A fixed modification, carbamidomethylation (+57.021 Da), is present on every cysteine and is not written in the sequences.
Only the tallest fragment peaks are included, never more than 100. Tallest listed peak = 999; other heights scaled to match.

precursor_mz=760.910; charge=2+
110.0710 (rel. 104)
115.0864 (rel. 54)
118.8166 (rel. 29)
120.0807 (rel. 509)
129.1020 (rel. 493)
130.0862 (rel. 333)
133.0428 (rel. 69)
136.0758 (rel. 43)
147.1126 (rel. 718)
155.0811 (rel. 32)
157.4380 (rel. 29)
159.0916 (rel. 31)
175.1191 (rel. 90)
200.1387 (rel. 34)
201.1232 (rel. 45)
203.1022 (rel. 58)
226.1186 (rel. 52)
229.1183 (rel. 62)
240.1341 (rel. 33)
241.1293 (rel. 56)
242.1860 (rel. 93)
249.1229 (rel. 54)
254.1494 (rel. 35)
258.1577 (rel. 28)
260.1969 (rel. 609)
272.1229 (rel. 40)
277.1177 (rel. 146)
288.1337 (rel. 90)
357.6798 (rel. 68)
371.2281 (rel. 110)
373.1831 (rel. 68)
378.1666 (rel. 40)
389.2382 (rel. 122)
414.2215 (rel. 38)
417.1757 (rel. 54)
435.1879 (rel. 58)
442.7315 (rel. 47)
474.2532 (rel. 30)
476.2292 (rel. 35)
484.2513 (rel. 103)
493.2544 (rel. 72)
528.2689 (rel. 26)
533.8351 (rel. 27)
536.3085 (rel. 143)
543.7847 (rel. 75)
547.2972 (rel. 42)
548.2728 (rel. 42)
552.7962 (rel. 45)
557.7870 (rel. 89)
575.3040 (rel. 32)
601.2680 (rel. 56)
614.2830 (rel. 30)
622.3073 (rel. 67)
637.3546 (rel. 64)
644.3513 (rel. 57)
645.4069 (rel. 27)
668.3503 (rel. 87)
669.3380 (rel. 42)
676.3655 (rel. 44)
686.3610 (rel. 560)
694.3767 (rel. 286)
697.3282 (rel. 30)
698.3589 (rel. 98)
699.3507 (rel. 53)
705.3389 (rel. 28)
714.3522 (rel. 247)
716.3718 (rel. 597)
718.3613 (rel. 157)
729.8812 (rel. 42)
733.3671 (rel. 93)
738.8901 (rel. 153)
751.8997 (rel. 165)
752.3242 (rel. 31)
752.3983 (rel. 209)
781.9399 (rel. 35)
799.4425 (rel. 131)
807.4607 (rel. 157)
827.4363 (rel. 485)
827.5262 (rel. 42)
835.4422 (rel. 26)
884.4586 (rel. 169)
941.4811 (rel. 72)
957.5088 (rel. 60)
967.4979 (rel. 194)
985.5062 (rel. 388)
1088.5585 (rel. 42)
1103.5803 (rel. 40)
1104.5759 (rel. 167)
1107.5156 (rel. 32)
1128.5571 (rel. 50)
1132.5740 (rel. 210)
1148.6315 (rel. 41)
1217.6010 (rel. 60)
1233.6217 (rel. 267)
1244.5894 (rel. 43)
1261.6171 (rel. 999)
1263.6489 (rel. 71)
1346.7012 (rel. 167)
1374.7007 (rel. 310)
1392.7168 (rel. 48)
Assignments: 147.11 = y1 +K | 260.20 = y2 +L | 389.24 = y3 +E | 536.31 = y4 +F | 637.35 = y5 +T | 694.38 = y6 +G | 807.46 = y7 +L | 1148.63 = y10 +NNL | 1263.65 = y11 +D | 258.16 = b2 +TR | 373.18 = b3 +D | 601.27 = b5 +NN | 714.35 = b6 +L | 357.68 = b6++ | 827.44 = b7 +L | 414.22 = b7++ | 884.46 = b8 +G | 442.73 = b8++ | 985.51 = b9 +T | 493.25 = b9++ | 1132.57 = b10 +F | 1261.62 = b11 +E | 1374.70 = b12 +L | 129.10 = y1-H2O | 130.09 = y1-NH3 | 242.19 = y2-H2O | 371.23 = y3-H2O | 676.37 = y6-H2O | 241.13 = b2-NH3 | 697.33 = b6-NH3 | 967.50 = b9-H2O | 484.25 = b9-H2O++ | 557.79 = b10-H2O++ | 1244.59 = b11-NH3 | 622.31 = b11-H2O++ | 686.36 = a6 | 799.44 = a7 | 957.51 = a9 | 1104.58 = a10 | 1233.62 = a11 | 1346.70 = a12 | 751.90 = prec-H2O++ | 752.40 = prec-NH3++ | 249.12 = internal TF | 277.12 = internal FE | 378.17 = internal TFE | 435.19 = internal GTFE | 120.08 = immonium F
Putative IDs:
1) TRDNNLLGTFELK, 0.99
Modified residues: none | Chemical formula: C66H109N19O22 | Intensity explained: 74% | Bonds covered: 10 of 12

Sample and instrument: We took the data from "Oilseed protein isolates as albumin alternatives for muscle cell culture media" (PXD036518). Experimental condition: organism: Brassica napus; material: rapeseed protein isolate; extract: alkaline extraction, acid precipitation, soluble at pH 7.2, ultrafiltration 3 kDa. Proteins were subjected to digestion with trypsin. How were the spectra acquired? On Orbitrap Exploris 480, using HCD.